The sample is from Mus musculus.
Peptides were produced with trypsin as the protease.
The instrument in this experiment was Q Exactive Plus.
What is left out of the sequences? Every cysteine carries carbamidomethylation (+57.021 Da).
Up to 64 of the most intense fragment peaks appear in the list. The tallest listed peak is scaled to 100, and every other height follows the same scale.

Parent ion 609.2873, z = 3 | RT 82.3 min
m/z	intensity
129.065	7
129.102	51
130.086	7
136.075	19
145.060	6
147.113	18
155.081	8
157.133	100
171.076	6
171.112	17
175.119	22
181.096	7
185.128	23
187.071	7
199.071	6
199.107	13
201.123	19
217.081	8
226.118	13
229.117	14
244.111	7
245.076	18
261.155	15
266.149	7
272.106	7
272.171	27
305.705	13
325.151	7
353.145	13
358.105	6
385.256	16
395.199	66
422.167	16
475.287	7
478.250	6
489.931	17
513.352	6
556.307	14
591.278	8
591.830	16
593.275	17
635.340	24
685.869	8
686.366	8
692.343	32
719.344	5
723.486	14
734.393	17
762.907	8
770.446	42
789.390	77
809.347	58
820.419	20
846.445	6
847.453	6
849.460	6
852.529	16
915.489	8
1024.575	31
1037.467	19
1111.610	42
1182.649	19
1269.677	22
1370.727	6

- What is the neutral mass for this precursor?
  1824.840 Da, the result of (m/z minus 1.00728) times 3.

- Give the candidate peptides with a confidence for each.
  KFMADTDLDPGCTLNK
How sure: near certain
Competing matches: nothing close

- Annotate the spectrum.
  {"y7": 789.39, "y7^2+": 395.20, "b7": 809.35, "y1-H2O": 129.10, "y6": 692.34, "b9": 1037.47, "y1": 147.11, "b5": 593.28, "y2": 261.16, "y4": 475.29, "y1-NH3": 130.09, "b4": 478.25}

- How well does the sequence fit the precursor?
  The mass error is +0.8 ppm, as the calculated m/z is 609.2868.

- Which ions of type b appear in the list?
  b4, b5, b7 and b9.

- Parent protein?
  Threonine--tRNA ligase 1, cytoplasmic (Tars1, Q9D0R2), residues 644 to 659.

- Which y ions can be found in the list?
  y1, y2, y4, y6 and y7.